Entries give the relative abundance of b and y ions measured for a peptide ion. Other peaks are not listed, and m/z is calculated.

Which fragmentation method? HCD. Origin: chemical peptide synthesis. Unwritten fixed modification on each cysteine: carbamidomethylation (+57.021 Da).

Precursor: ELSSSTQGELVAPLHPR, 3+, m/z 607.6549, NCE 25
m/z = 175.119 i = 1 ann = y1
m/z = 205.119 i = 1 ann = y3(2+)
m/z = 243.134 i = 30 ann = b2
m/z = 272.172 i = 21 ann = y2
m/z = 310.187 i = 33 ann = y5(2+)
m/z = 330.166 i = 4 ann = b3
m/z = 345.706 i = 29 ann = y6(2+)
m/z = 395.240 i = 8 ann = y7(2+)
m/z = 409.231 i = 9 ann = y3
m/z = 451.782 i = 9 ann = y8(2+)
m/z = 516.303 i = 2 ann = y9(2+)
m/z = 522.315 i = 3 ann = y4
m/z = 544.814 i = 33 ann = y10(2+)
m/z = 608.844 i = 26 ann = y11(2+)
m/z = 619.367 i = 83 ann = y5
m/z = 659.367 i = 47 ann = y12(2+)
m/z = 690.405 i = 54 ann = y6
m/z = 702.883 i = 55 ann = y13(2+)
m/z = 733.336 i = 1 ann = b7
m/z = 746.399 i = 41 ann = y14(2+)
m/z = 789.473 i = 22 ann = y7
m/z = 789.915 i = 100 ann = y15(2+)
m/z = 846.457 i = 2 ann = y16(2+)
m/z = 902.557 i = 8 ann = y8
m/z = 919.400 i = 6 ann = b9
m/z = 1031.600 i = 2 ann = y9
m/z = 1032.484 i = 4 ann = b10
m/z = 1088.621 i = 6 ann = y10

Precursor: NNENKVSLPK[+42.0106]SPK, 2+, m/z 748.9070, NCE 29
m/z = 147.113 i = 10 ann = y1
m/z = 229.093 i = 22 ann = b2
m/z = 244.166 i = 50 ann = y2
m/z = 331.198 i = 29 ann = y3
m/z = 358.136 i = 22 ann = b3
m/z = 472.179 i = 13 ann = b4
m/z = 570.343 i = 11 ann = y10(2+)
m/z = 598.356 i = 100 ann = y5
m/z = 600.274 i = 7 ann = b5
m/z = 634.864 i = 10 ann = y11(2+)
m/z = 691.886 i = 14 ann = y12(2+)
m/z = 699.342 i = 31 ann = b6
m/z = 711.440 i = 15 ann = y6
m/z = 786.374 i = 7 ann = b7
m/z = 798.472 i = 92 ann = y7
m/z = 897.540 i = 65 ann = y8
m/z = 899.458 i = 24 ann = b8
m/z = 996.511 i = 2 ann = b9
m/z = 1025.635 i = 21 ann = y9
m/z = 1139.678 i = 27 ann = y10
m/z = 1166.616 i = 8 ann = b10
m/z = 1253.648 i = 15 ann = b11
m/z = 1268.721 i = 7 ann = y11

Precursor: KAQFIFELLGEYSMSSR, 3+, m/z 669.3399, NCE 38
m/z = 175.119 i = 42 ann = y1
m/z = 200.139 i = 8 ann = b2
m/z = 262.151 i = 9 ann = y2
m/z = 328.198 i = 9 ann = b3
m/z = 349.183 i = 18 ann = y3
m/z = 475.266 i = 10 ann = b4
m/z = 480.223 i = 27 ann = y4
m/z = 567.255 i = 53 ann = y5
m/z = 588.350 i = 28 ann = b5
m/z = 730.319 i = 63 ann = y6
m/z = 735.419 i = 17 ann = b6
m/z = 859.361 i = 15 ann = y7
m/z = 864.461 i = 43 ann = b7
m/z = 916.383 i = 100 ann = y8
m/z = 977.545 i = 27 ann = b8
m/z = 1029.467 i = 15 ann = y9

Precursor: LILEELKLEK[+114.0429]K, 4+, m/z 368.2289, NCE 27
m/z = 147.113 i = 19 ann = y1
m/z = 227.175 i = 39 ann = b2
m/z = 380.240 i = 10 ann = y5(2+)
m/z = 389.251 i = 20 ann = y2
m/z = 415.247 i = 9 ann = y9(3+)
m/z = 436.782 i = 21 ann = y6(2+)
m/z = 501.303 i = 38 ann = y7(2+)
m/z = 518.293 i = 18 ann = y3
m/z = 565.824 i = 100 ann = y8(2+)
m/z = 622.366 i = 65 ann = y9(2+)
m/z = 631.377 i = 44 ann = y4
m/z = 759.472 i = 22 ann = y5
m/z = 872.556 i = 10 ann = y6

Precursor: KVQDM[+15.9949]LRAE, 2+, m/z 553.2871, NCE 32
m/z = 148.060 i = 12 ann = y1
m/z = 219.098 i = 3 ann = y2
m/z = 228.171 i = 11 ann = b2
m/z = 356.229 i = 11 ann = b3
m/z = 375.199 i = 8 ann = y3
m/z = 444.242 i = 11 ann = b7(2+)
m/z = 471.256 i = 16 ann = b4
m/z = 479.761 i = 10 ann = b8(2+)
m/z = 488.283 i = 12 ann = y4
m/z = 635.318 i = 24 ann = y5
m/z = 750.345 i = 32 ann = y6
m/z = 878.404 i = 100 ann = y7
m/z = 977.472 i = 52 ann = y8

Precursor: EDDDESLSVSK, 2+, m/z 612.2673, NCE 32
m/z = 147.113 i = 20 ann = y1
m/z = 234.145 i = 100 ann = y2
m/z = 245.077 i = 30 ann = b2
m/z = 333.213 i = 27 ann = y3
m/z = 360.104 i = 11 ann = b3
m/z = 420.245 i = 87 ann = y4
m/z = 475.131 i = 3 ann = b4
m/z = 533.329 i = 38 ann = y5
m/z = 620.361 i = 97 ann = y6
m/z = 749.404 i = 37 ann = y7
m/z = 864.431 i = 27 ann = y8
m/z = 979.458 i = 34 ann = y9
m/z = 1094.485 i = 12 ann = y10

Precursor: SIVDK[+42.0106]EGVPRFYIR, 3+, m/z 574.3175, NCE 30
m/z = 175.119 i = 2 ann = y1
m/z = 201.123 i = 11 ann = b2
m/z = 300.192 i = 1 ann = b3
m/z = 426.248 i = 3 ann = y6(2+)
m/z = 504.293 i = 8 ann = y8(2+)
m/z = 568.814 i = 6 ann = y9(2+)
m/z = 653.867 i = 21 ann = y10(2+)
m/z = 711.380 i = 45 ann = y11(2+)
m/z = 760.915 i = 100 ann = y12(2+)

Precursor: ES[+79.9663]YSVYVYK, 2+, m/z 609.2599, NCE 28
m/z = 147.113 i = 22 ann = y1
m/z = 297.048 i = 6 ann = b2
m/z = 310.176 i = 69 ann = y2
m/z = 379.708 i = 1 ann = y6(2+)
m/z = 409.245 i = 36 ann = y3
m/z = 461.239 i = 1 ann = y7(2+)
m/z = 572.308 i = 100 ann = y4
m/z = 671.376 i = 38 ann = y5
m/z = 758.408 i = 78 ann = y6
m/z = 921.472 i = 11 ann = y7
m/z = 1088.470 i = 2 ann = y8

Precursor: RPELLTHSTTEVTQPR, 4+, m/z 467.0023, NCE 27
m/z = 136.589 i = 2 ann = y2(2+)
m/z = 175.119 i = 6 ann = y1
m/z = 200.619 i = 1 ann = y3(2+)
m/z = 251.143 i = 10 ann = y4(2+)
m/z = 254.161 i = 2 ann = b2
m/z = 272.172 i = 40 ann = y2
m/z = 300.677 i = 2 ann = y5(2+)
m/z = 365.198 i = 1 ann = y6(2+)
m/z = 383.204 i = 6 ann = b3
m/z = 400.230 i = 27 ann = y3
m/z = 424.243 i = 4 ann = b7(2+)
m/z = 457.241 i = 1 ann = y12(3+)
m/z = 467.759 i = 21 ann = b8(2+)
m/z = 489.260 i = 8 ann = b13(3+)
m/z = 496.288 i = 5 ann = b4
m/z = 501.278 i = 76 ann = y4
m/z = 518.283 i = 7 ann = b9(2+)
m/z = 568.807 i = 14 ann = b10(2+)
m/z = 600.346 i = 15 ann = y5
m/z = 609.372 i = 2 ann = b5
m/z = 633.328 i = 100 ann = b11(2+)
m/z = 682.862 i = 20 ann = b12(2+)
m/z = 710.420 i = 4 ann = b6
m/z = 729.389 i = 2 ann = y6
m/z = 733.386 i = 2 ann = b13(2+)
m/z = 847.478 i = 3 ann = b7
m/z = 934.510 i = 2 ann = b8

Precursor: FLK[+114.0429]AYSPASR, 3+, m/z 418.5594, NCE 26
m/z = 175.119 i = 3 ann = y1
m/z = 215.624 i = 61 ann = y4(2+)
m/z = 259.140 i = 9 ann = y5(2+)
m/z = 261.160 i = 8 ann = b2
m/z = 262.151 i = 6 ann = y2
m/z = 287.671 i = 1 ann = b4(2+)
m/z = 333.188 i = 23 ann = y3
m/z = 412.719 i = 3 ann = b6(2+)
m/z = 430.241 i = 100 ann = y4
m/z = 497.259 i = 9 ann = y8(2+)
m/z = 503.298 i = 4 ann = b3
m/z = 517.273 i = 27 ann = y5
m/z = 553.801 i = 2 ann = y9(2+)
m/z = 574.335 i = 5 ann = b4
m/z = 680.336 i = 7 ann = y6
m/z = 737.398 i = 8 ann = b5
m/z = 751.373 i = 4 ann = y7
m/z = 824.430 i = 5 ann = b6

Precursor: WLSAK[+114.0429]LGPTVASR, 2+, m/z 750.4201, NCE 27
m/z = 175.119 i = 5 ann = y1
m/z = 262.151 i = 7 ann = y2
m/z = 300.171 i = 21 ann = b2
m/z = 333.188 i = 14 ann = y3
m/z = 387.203 i = 11 ann = b3
m/z = 432.257 i = 3 ann = y4
m/z = 521.804 i = 9 ann = y9(2+)
m/z = 557.322 i = 7 ann = y10(2+)
m/z = 600.838 i = 39 ann = y11(2+)
m/z = 630.357 i = 26 ann = y6
m/z = 657.380 i = 8 ann = y12(2+)
m/z = 687.378 i = 100 ann = y7
m/z = 700.378 i = 23 ann = b5
m/z = 800.462 i = 68 ann = y8
m/z = 813.462 i = 27 ann = b6
m/z = 870.483 i = 13 ann = b7
m/z = 1042.600 i = 24 ann = y9
m/z = 1113.637 i = 15 ann = y10
m/z = 1167.652 i = 5 ann = b10
m/z = 1200.670 i = 48 ann = y11
m/z = 1313.754 i = 5 ann = y12

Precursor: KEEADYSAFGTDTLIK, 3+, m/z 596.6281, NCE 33
m/z = 147.113 i = 23 ann = y1
m/z = 187.144 i = 2 ann = y3(2+)
m/z = 258.145 i = 6 ann = b2
m/z = 260.197 i = 18 ann = y2
m/z = 373.281 i = 7 ann = y3
m/z = 387.187 i = 6 ann = b3
m/z = 412.177 i = 4 ann = b7(2+)
m/z = 447.750 i = 6 ann = y8(2+)
m/z = 458.225 i = 8 ann = b4
m/z = 474.329 i = 14 ann = y4
m/z = 573.251 i = 37 ann = b5
m/z = 589.356 i = 10 ann = y5
m/z = 690.403 i = 21 ann = y6
m/z = 736.315 i = 23 ann = b6
m/z = 747.425 i = 100 ann = y7
m/z = 823.347 i = 21 ann = b7
m/z = 894.384 i = 35 ann = b8
m/z = 965.530 i = 11 ann = y9
m/z = 1041.452 i = 3 ann = b9
m/z = 1052.562 i = 3 ann = y10

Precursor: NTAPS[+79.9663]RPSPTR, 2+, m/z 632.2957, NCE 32
m/z = 175.119 i = 100 ann = y1
m/z = 216.098 i = 87 ann = b2
m/z = 287.135 i = 21 ann = b3
m/z = 357.206 i = 33 ann = y6(2+)
m/z = 373.219 i = 40 ann = y3
m/z = 489.232 i = 43 ann = y8(2+)
m/z = 524.750 i = 46 ann = y9(2+)
m/z = 557.304 i = 96 ann = y5
m/z = 977.456 i = 42 ann = y8